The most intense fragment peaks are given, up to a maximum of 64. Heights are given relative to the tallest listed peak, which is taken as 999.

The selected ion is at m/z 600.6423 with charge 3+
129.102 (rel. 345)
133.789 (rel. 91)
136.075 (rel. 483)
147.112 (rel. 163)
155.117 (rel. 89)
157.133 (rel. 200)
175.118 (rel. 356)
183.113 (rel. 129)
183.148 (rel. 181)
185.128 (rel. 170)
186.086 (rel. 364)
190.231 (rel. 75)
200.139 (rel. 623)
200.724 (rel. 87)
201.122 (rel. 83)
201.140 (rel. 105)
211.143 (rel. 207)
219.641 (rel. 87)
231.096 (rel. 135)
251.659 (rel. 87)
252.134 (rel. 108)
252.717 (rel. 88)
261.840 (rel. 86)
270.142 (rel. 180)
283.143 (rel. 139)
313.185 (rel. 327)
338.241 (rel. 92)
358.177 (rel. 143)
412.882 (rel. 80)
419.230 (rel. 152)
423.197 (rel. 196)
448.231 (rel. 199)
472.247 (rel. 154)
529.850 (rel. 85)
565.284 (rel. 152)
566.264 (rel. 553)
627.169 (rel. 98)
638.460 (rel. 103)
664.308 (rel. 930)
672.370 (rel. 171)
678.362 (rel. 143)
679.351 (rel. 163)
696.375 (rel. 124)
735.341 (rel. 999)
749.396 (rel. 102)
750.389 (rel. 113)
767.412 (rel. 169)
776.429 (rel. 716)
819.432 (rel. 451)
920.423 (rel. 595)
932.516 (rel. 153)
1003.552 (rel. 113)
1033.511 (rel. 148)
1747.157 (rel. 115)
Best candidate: QPPLM(ox)LALGQASEC(cam)LR
Reliability: good
Modifications: oxidation on M5 and carbamidomethylation on C14
Calculated monoisotopic mass: 1798.9070 Da
Precursor mass error: -1.1 ppm
Explained intensity: 52%
Bond coverage: 7 of 15
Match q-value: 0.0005
Taxon: Mus musculus
Ion assignments: 735.341 (y6); 664.308 (y5); 920.423 (y8); 566.264 (b5-NH3); 186.086 (internal GQ); 175.118 (y1); 211.143 (internal PL); 157.133 (internal LA-CO); 448.231 (y3); 423.197 (y7-H2O^2+); 183.148 (internal PL-CO); 185.128 (internal LA); 767.412 (b7); 679.351 (b6-NH3); 565.284 (b5-H2O); 419.230 (b4-NH3); 1033.511 (y9); 358.177 (internal PLM(ox)); 678.362 (b6-H2O); 696.375 (b6); 750.389 (b7-NH3); 749.396 (b7-H2O)

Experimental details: This one is from Mus musculus. Experimental condition: strain: Pkd1 flox/flox; Pax8rtTA; TetOCre; material: primary kidney cell culture; extract: anti-Anks3 immunoprecipitate, 75 kDa gel band. For digestion, trypsin was used. The peptides were measured on Q Exactive Plus.